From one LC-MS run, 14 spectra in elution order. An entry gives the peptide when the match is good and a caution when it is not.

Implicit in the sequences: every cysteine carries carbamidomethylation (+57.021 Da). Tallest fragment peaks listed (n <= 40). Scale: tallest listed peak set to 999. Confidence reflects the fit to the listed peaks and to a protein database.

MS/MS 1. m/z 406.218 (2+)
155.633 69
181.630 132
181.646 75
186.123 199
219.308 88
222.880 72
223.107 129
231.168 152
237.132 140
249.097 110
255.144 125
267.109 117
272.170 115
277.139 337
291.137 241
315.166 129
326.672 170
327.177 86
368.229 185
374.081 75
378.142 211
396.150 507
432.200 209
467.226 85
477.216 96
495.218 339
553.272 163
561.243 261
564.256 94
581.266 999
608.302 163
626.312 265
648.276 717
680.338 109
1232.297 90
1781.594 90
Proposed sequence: GKEEHVL (98%)
Neutral mass: 810.421 Da
Annotation: 186.12: b(2)+ | 231.17: y(2)+ | 291.14: b(5)++ | 315.17: b(3)+ | 368.23: y(3)+ | 378.14: internal EEH-H2O | 396.15: internal EEH | 495.22: internal EEHV | 553.27: a(5)+ | 581.27: b(5)+ | 608.30: y(5)-H2O+ | 626.31: y(5)+ | 680.34: b(6)+

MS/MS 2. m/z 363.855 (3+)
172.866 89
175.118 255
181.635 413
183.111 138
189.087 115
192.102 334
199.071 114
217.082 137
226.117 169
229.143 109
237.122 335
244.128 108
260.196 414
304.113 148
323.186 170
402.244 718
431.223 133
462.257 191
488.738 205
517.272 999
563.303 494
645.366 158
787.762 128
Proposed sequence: LDTDKN[+0.9840]GGLR (99%)
Protein: Calcium-transporting ATPase 1 (PMR1, P13586)
Residues: 50-59
Neutral mass: 1088.543 Da
Annotation: 175.12: y(1)+ | 189.09: internal DT-CO | 199.07: internal DT-H2O | 217.08: internal DT | 244.13: internal DK | 323.19: y(6)++ | 402.24: y(4)+ | 431.22: y(8)++ | 488.74: y(9)++ | 517.27: y(5)+ | 645.37: y(6)+

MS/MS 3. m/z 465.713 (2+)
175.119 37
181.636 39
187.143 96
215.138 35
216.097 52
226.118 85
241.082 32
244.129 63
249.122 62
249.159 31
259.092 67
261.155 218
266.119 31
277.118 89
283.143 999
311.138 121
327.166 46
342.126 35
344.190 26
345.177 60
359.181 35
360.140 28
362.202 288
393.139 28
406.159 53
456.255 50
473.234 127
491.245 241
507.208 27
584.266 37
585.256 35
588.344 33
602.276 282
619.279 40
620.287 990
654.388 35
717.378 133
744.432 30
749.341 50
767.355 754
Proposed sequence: YFEETNK (99%)
Protein: 1,3-beta-glucanosyltransferase GAS1 (GAS1, P22146)
Residues: 296-302
Neutral mass: 929.411 Da
Annotation: 216.10: internal TN | 241.08: internal EE-H2O | 244.13: y(2)-NH3+ | 249.12: internal FE-CO | 259.09: internal EE | 261.16: y(2)+ | 277.12: internal FE | 283.14: a(2)+ | 311.14: b(2)+ | 342.13: internal EET-H2O | 344.19: y(3)-H2O+ | 345.18: y(3)-NH3+ | 360.14: internal EET | 362.20: y(3)+ | 406.16: internal FEE | 473.23: y(4)-H2O+ | 491.25: y(4)+ | 507.21: internal FEET | 602.28: y(5)-H2O+ | 620.29: y(5)+ | 749.34: y(6)-H2O+ | 767.36: y(6)+

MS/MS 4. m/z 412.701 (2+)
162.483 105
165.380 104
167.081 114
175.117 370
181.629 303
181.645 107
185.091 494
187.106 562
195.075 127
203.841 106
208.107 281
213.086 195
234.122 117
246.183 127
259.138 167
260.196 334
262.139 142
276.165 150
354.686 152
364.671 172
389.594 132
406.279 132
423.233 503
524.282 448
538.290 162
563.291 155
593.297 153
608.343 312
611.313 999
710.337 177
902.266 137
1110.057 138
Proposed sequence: DPSTFTR via the M+1 peak (99%)
Protein: Probable phospholipid-transporting ATPase DNF3 (DNF3, Q12674)
Residues: 1539-1545
Neutral mass: 823.387 Da (M+1 peak)
Annotation: 175.12: y(1)+ | 185.09: a(2)+ | 195.08: b(2)-H2O+ | 213.09: b(2)+ | 259.14: y(2)-NH3+ | 276.17: y(2)+ | 354.69: y(6)++ | 423.23: y(3)+ | 524.28: y(4)+ | 593.30: y(5)-H2O+ | 611.31: y(5)+

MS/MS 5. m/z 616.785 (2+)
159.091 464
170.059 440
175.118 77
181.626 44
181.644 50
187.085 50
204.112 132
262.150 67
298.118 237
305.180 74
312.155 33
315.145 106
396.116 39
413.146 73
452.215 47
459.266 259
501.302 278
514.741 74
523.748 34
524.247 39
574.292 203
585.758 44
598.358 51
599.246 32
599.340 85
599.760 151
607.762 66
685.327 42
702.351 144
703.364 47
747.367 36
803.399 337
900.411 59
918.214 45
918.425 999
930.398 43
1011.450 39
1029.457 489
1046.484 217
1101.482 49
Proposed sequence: WQDTQN[+0.9840]GNIR (99%)
Protein: Phospholipid-transporting ATPase DNF2 (DNF2, Q12675)
Residues: 532-541
Neutral mass: 1231.555 Da
Annotation: 159.09: imm. W | 175.12: y(1)+ | 298.12: b(2)-NH3+ | 315.15: b(2)+ | 413.15: b(3)-NH3+ | 459.27: y(4)+ | 514.74: y(9)-H2O++ | 523.75: y(9)++ | 524.25: y(9)++ 13C | 574.29: y(5)+ | 685.33: y(6)-NH3+ | 702.35: y(6)+ | 803.40: y(7)+ | 900.41: y(8)-H2O+ | 918.43: y(8)+ | 1029.46: y(9)-NH3+ | 1046.48: y(9)+

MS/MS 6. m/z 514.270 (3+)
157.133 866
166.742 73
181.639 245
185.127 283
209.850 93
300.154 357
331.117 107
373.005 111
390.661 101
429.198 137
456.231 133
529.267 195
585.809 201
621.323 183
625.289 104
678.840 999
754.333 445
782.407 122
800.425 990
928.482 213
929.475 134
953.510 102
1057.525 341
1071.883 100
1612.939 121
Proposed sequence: IADETTPLNSKHSK (75%)
Neutral mass: 1539.788 Da
Annotation: 157.13: a(2)+ | 185.13: b(2)+ | 300.15: b(3)+ | 429.20: b(4)+ | 585.81: b(11)++ | 621.32: y(11)++ | 678.84: y(12)++

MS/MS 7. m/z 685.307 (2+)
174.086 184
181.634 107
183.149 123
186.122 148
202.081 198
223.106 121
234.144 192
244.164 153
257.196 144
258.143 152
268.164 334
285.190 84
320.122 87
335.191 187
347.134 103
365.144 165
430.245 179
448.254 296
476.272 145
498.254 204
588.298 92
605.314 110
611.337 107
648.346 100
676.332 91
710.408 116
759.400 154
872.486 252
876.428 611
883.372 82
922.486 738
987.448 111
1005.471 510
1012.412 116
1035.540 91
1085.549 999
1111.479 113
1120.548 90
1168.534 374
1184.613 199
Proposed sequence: NSYEGDVESIEK (90%)
Protein: Serine/threonine-protein kinase VPS15 (VPS15, P22219)
Residues: 1024-1035
Neutral mass: 1368.599 Da
Annotation: 174.09: a(2)+ | 202.08: b(2)+ | 258.14: y(2)-H2O+ | 347.13: b(3)-H2O+ | 365.14: b(3)+ | 476.27: y(4)+ | 605.31: y(5)+ | 876.43: y(8)+ | 987.45: y(9)-H2O+ | 1005.47: y(9)+ | 1168.53: y(10)+

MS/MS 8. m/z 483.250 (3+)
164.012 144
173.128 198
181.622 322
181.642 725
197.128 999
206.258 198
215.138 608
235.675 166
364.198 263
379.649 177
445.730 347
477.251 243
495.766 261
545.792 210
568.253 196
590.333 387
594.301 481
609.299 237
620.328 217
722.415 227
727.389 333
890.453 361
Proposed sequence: EINTVYHLAQMK via the M+1 peak (90%)
Protein: Nuclear membrane organization protein APQ12 (APQ12, P40532)
Residues: 121-132
Neutral mass: 1446.728 Da (M+1 peak)
Annotation: 215.14: a(2)+ | 364.20: y(6)++ | 445.73: y(7)++ | 477.25: y(4)+ | 545.79: y(9)++ | 590.33: y(5)+ | 594.30: y(10)-NH3++ | 727.39: y(6)+ | 890.45: y(7)+

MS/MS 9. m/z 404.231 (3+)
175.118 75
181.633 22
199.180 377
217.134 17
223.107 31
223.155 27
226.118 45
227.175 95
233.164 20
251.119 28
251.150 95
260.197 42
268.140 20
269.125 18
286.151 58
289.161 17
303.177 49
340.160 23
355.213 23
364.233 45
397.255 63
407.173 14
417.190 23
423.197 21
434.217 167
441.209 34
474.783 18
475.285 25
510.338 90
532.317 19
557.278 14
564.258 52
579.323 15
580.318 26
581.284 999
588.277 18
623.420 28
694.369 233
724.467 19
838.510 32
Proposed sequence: FPQNTLLHLK (90%)
Protein: Heat shock protein 70 homolog LHS1 (LHS1, P36016)
Residues: 90-99
Neutral mass: 1209.671 Da
Annotation: 217.13: a(2)+ | 260.20: y(2)+ | 355.21: y(9)+++ | 397.26: y(3)+ | 474.78: y(8)-H2O++ | 510.34: y(4)+ | 532.32: y(9)++ | 588.28: b(5)+ | 623.42: y(5)+ | 724.47: y(6)+ | 838.51: y(7)+

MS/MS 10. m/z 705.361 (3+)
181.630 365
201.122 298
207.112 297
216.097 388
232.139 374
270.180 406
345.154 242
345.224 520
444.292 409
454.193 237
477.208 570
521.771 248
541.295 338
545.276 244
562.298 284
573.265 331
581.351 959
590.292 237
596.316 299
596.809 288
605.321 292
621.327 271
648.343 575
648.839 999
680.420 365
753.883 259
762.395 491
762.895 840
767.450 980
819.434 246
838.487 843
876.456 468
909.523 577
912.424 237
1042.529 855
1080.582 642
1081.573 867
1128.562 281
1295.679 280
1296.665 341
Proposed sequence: FSQNIDLSQGN[+0.9840]AASVHVLGR (95%)
Protein: Vacuolar membrane protease (PFF1, P38244)
Residues: 726-745
Neutral mass: 2113.061 Da
Annotation: 201.12: internal LS | 207.11: a(2)+ | 216.10: internal SQ | 232.14: y(2)+ | 270.18: internal VLG | 345.15: b(3)-H2O+ | 345.22: y(3)+ | 444.29: y(4)+ | 477.21: b(4)+ | 541.30: y(11)++ | 562.30: a(5)+ | 573.27: b(5)-NH3+ | 581.35: y(5)+ | 590.29: b(5)+ | 596.32: y(12)-H2O++ | 596.81: y(12)-NH3++ | 605.32: y(12)++ | 648.84: y(13)++ | 680.42: y(6)+ | 753.88: y(15)-H2O++ | 762.90: y(15)++ | 767.45: y(7)+ | 819.43: y(16)++ | 838.49: y(8)+ | 876.46: y(17)++ | 909.52: y(9)+ | 1081.57: y(11)+ | 1296.67: y(13)+

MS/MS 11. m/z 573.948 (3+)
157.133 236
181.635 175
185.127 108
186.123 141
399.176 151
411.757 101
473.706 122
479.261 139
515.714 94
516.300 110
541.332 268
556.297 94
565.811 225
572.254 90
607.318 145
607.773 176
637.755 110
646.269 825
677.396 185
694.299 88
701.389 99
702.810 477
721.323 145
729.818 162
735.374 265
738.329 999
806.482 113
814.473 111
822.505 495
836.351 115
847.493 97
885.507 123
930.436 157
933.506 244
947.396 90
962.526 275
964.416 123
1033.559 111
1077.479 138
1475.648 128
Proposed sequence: FNHFTEERDDIAIL (70%)
Neutral mass: 1718.822 Da
Annotation: 399.18: b(3)+ | 637.76: b(10)-NH3++ | 646.27: b(10)++ | 694.30: b(11)-NH3++ | 702.81: b(11)++ | 729.82: b(12)-NH3++ | 738.33: b(12)++ | 1475.65: b(12)+

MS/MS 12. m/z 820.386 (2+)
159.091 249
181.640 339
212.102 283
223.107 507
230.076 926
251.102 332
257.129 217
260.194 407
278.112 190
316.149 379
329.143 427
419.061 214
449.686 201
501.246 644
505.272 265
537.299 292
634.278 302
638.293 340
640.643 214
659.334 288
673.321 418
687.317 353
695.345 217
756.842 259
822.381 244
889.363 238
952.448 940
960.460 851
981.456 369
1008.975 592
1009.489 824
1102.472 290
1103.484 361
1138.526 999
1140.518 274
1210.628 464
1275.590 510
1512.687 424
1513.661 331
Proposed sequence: SYIHWWNDYNIK via the M+1 peak (99%)
Protein: Polyphosphoinositide phosphatase (FIG4, P42837)
Residues: 609-620
Neutral mass: 1638.757 Da (M+1 peak)
Annotation: 159.09: imm. W | 223.11: a(2)+ | 251.10: b(2)+ | 260.19: y(2)+ | 501.25: b(4)+ | 537.30: y(4)+ | 638.29: y(9)++ | 687.32: b(5)+ | 952.45: y(7)+ | 1102.47: b(8)+ | 1103.48: b(8)+ 13C | 1138.53: y(8)+ | 1275.59: y(9)+

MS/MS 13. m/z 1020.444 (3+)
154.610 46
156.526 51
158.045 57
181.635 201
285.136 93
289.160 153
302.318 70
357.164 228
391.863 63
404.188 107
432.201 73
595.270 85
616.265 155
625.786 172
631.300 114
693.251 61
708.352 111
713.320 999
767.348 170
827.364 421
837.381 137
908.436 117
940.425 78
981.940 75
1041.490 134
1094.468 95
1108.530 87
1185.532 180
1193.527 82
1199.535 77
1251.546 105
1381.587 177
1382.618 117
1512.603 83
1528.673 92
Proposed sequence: HFFYIEAGNNGMFGCGAGSTINPPDDNR via the M+1 peak (99%)
Protein: Alpha-mannosidase (AMS1, P22855)
Residues: 169-196
Neutral mass: 3058.310 Da (M+1 peak)
Annotation: 285.14: b(2)+ | 289.16: y(2)+ | 357.16: y(6)++ | 404.19: y(3)+ | 432.20: b(3)+ | 595.27: b(4)+ | 616.27: y(5)+ | 625.79: b(11)++ | 708.35: b(5)+ | 713.32: y(6)+ | 827.36: y(7)+ | 837.38: b(6)+ | 908.44: b(7)+ | 1041.49: y(9)+ | 1185.53: y(11)+ | 1193.53: b(10)+ | 1381.59: b(12)+ | 1528.67: b(13)+

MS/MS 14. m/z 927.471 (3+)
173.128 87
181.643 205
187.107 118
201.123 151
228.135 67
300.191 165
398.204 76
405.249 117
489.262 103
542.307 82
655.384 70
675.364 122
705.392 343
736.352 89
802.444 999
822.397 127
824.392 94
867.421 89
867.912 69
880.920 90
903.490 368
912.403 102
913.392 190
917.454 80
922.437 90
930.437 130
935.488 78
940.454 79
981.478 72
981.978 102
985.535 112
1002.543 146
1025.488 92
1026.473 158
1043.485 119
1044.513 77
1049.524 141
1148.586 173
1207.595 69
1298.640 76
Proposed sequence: SLVLSNEASGLSSTGDIVNLM[+15.9949]SVDVQK via the M+1 peak (90%)
Protein: Metal resistance protein YCF1 (YCF1, P39109)
Residues: 389-415
Neutral mass: 2779.391 Da (M+1 peak)
Annotation: 173.13: a(2)+ | 201.12: b(2)+ | 300.19: b(3)+ | 489.26: y(4)+ | 675.36: y(6)+ | 822.40: y(7)+ | 935.49: y(8)+ | 1049.52: y(9)+ | 1148.59: y(10)+

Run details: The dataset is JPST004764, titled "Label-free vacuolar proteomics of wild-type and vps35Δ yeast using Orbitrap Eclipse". Derived from Saccharomyces cerevisiae. The sample: strain: BY4741; material: isolated vacuoles; genotype: vps35 deletion; time: stationary phase. The peptides come from proteins digested with trypsin. Instrument and fragmentation method: Orbitrap Eclipse, HCD.